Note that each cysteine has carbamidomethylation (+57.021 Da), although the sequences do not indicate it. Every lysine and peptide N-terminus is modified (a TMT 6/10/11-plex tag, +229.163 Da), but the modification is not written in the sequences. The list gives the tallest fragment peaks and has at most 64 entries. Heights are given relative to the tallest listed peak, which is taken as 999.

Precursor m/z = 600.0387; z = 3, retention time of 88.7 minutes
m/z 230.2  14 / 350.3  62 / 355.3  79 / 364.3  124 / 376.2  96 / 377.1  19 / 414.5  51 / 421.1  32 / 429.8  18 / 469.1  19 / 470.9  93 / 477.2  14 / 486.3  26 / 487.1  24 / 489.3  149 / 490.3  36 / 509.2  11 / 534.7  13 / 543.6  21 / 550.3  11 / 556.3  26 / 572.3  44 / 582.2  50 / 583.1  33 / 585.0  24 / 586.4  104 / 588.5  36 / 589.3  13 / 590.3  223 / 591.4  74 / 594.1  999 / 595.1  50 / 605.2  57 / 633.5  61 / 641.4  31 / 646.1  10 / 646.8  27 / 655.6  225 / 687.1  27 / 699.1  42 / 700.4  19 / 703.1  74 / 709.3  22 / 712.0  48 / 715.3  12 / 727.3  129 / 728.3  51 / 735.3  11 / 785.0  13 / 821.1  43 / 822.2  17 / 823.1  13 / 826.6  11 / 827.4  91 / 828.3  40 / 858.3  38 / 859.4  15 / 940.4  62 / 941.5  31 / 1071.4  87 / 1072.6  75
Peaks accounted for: {"376.2": "y1", "489.3": "y2", "590.3": "y3", "727.3": "y4", "364.3": "y4^2+", "858.3": "y5", "486.3": "y6^2+", "586.4": "b4", "827.4": "b6", "940.4": "b7", "470.9": "b7^2+", "1071.4": "b8", "655.6": "b10^2+", "712.0": "b11^2+", "572.3": "y3-18", "709.3": "y4-18", "594.1": "p-18^3+", "377.1": "y1 isotope", "490.3": "y2 isotope", "591.4": "y3 isotope", "728.3": "y4 isotope", "828.3": "b6 isotope", "859.4": "y5 isotope", "941.5": "b7 isotope", "1072.6": "b8 isotope"}
Candidate peptides: {"VGTVLQLMHTLK": 0.99}
Error: -0.5 ppm
Protein match: Neurobeachin (Nbea, Q9EPN1)
Protein positions: 627-638
Measured neutral mass: 1797.094 Da
Order not shown by the fragments: V1-V4, L5-Q6

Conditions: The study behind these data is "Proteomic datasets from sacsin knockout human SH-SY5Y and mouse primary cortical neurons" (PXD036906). The origin of the sample is Mus musculus. The proteins underwent trypsin digestion. Frag. method: CID. Low-resolution MS/MS; allow 0.5 m/z on fragment masses.